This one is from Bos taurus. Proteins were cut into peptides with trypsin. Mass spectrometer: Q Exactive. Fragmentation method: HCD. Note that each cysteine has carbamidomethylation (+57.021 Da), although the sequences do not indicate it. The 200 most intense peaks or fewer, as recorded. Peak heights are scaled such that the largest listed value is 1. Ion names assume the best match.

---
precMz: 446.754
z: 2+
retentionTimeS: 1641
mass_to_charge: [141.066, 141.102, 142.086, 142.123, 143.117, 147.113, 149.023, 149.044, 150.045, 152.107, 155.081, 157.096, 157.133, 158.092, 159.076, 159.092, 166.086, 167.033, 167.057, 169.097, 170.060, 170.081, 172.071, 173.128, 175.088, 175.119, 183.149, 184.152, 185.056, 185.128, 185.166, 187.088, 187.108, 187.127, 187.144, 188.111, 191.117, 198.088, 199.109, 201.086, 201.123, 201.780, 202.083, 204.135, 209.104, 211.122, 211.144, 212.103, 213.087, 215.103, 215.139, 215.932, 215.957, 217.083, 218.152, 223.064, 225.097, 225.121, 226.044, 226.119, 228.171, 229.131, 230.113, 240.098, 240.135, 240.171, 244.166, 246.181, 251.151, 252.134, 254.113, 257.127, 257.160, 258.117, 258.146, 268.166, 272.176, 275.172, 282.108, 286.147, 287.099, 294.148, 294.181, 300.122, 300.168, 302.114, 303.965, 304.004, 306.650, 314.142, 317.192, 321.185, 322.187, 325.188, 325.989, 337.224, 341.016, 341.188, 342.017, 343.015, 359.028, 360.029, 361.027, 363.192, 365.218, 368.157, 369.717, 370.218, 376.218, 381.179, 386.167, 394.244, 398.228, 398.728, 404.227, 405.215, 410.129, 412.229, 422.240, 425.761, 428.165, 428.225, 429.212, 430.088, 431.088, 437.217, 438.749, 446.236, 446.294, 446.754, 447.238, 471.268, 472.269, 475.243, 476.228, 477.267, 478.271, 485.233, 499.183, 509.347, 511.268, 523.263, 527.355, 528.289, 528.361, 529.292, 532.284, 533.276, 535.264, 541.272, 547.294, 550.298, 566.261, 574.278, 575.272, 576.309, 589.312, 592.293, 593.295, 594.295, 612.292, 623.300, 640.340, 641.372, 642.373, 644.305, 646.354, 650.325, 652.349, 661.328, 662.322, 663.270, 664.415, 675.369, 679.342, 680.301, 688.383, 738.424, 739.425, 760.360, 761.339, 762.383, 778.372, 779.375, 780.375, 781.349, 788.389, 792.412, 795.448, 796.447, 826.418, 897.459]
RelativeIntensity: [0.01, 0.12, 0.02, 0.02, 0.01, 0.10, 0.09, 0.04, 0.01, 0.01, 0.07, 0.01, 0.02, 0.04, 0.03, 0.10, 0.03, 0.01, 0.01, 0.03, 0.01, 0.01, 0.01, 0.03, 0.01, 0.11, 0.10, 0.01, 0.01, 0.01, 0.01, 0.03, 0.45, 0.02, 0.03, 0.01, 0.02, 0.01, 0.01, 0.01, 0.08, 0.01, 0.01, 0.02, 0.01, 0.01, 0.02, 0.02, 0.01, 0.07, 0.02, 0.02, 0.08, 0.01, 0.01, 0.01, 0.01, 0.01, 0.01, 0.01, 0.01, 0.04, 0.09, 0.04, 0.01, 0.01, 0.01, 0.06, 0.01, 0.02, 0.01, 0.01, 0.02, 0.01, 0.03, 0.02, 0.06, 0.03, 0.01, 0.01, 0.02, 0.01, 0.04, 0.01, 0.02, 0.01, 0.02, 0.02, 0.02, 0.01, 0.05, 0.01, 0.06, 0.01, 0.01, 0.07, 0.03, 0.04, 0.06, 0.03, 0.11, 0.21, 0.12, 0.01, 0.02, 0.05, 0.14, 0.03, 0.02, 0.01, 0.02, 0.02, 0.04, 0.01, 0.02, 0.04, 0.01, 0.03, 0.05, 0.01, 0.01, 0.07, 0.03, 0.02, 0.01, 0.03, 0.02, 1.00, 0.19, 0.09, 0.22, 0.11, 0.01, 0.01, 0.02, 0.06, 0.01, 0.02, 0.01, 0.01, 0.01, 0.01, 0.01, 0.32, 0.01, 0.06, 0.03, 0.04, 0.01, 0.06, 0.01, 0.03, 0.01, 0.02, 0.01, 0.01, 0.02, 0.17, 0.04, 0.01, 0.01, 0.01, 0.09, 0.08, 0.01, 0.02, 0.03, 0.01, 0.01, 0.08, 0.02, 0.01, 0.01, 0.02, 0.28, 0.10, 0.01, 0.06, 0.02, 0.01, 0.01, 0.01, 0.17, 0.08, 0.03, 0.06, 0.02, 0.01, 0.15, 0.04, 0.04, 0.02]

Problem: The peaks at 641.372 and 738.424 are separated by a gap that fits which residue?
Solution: The distance between the peaks is 97.052, which fits the residue mass of proline (P), 97.053.

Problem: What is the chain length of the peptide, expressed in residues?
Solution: Residue count: 10.

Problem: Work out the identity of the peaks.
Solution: 155.08 = b2; 158.09 = y1-17; 175.12 = y1; 226.12 = internal-GPA; 229.13 = y2-17; 252.13 = b3; 268.17 = internal-GPI; 286.15 = y3-17; 325.19 = internal-GPIG; 337.22 = a4; 365.22 = b4; 369.72 = y8(2+); 370.22 = y8(2+) iso1; 394.24 = a5; 398.23 = y9(2+); 398.73 = y9(2+) iso1; 404.23 = b5-18; 422.24 = b5; 446.75 = precursor(2+); 471.27 = y5; 472.27 = y5 iso1; 528.29 = y6; 529.29 = y6 iso1; 641.37 = y7; 642.37 = y7 iso1; 738.42 = y8; 739.43 = y8 iso1; 795.45 = y9; 796.45 = y9 iso1

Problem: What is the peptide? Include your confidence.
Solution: PGPIGPAGAR, 0.85 / SLGRGAFGK, 0.10
More than one sequence is compatible with the scan.
Likely interfering peptide: IWDTTQK (2+), giving 147.11 = y1; 275.17 = y2; 376.22 = y3; 477.27 = y4; 592.29 = y5; 778.37 = y6